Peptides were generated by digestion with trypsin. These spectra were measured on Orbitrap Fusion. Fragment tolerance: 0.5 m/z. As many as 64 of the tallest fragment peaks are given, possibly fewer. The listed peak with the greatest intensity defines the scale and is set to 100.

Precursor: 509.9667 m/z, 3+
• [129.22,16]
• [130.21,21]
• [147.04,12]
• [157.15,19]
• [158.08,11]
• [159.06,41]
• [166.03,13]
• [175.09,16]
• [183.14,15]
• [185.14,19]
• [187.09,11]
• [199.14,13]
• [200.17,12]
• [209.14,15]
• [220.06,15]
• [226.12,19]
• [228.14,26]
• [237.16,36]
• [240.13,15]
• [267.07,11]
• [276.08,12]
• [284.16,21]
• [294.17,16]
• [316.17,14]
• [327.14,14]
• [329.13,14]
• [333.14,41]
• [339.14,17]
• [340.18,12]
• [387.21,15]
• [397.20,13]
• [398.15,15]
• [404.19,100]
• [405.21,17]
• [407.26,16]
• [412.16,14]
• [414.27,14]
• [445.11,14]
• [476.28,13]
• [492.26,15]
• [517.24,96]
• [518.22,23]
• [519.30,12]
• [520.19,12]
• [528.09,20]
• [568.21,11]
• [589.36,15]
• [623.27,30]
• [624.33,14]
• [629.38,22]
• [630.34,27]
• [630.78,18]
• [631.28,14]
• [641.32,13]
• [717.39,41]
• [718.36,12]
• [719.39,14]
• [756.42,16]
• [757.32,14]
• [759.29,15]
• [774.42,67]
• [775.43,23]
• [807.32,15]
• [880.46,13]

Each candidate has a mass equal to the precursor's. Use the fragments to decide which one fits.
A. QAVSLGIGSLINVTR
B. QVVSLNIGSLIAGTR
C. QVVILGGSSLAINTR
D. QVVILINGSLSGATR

Option B. For the b and y ions, the match counts are 3 for A, 13 for B, 5 for C and 5 for D.

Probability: 99%
Peak identities: 175.09 = y1+, 228.14 = b2+, 276.08 = y2+, 316.17 = y3-NH3+ or y6++, 327.14 = b3+, 333.14 = y3+, 387.21 = y4-NH3+, 397.20 = b4-NH3+ or b8-H2O++, 404.19 = y4+, 405.21 = y4+ isotope, 414.27 = b4+, 517.24 = y5+, 518.22 = y5+ isotope, 623.27 = b6-H2O+, 630.34 = y6+, 641.32 = b6+, 717.39 = y7+, 718.36 = y7+ isotope, 774.42 = y8+, 775.43 = y8+ isotope, 880.46 = b9-H2O+